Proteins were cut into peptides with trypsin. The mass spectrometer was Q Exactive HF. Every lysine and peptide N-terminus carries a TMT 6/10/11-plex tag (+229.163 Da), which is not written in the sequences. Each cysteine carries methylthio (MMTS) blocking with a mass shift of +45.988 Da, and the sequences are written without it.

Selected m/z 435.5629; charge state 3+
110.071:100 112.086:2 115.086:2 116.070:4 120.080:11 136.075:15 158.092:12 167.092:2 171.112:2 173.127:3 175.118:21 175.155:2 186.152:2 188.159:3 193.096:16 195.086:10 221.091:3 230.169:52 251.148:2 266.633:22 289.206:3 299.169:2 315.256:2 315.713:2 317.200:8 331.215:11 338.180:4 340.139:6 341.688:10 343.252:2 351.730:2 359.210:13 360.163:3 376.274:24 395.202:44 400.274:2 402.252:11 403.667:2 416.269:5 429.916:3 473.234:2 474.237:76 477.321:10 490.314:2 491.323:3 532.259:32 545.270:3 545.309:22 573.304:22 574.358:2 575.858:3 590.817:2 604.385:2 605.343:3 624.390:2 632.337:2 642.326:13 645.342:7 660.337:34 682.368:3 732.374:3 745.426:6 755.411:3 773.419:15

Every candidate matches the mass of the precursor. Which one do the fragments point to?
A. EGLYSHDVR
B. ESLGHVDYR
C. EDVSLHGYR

Option C: EDVSLHGYR.

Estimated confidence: high, 99%
Explained peaks:
  110.071 imm(H)
  112.086 imm(R-17)
  136.075 imm(Y)
  158.092 y1-17
  167.092 int HG-28
  175.118 y1
  193.096 int GY-28
  195.086 int HG
  221.091 int GY
  230.169 whole tag
  251.148 int LH
  266.633 y4^2
  331.215 a1
  338.180 y2
  359.210 b1
  395.202 y3
  474.237 b2
  532.259 y4
  545.309 a3
  573.304 b3
  632.337 a4
  642.326 b4-18
  645.342 y5
  660.337 b4
  732.374 y6
  745.426 a5
  755.411 b5-18
  773.419 b5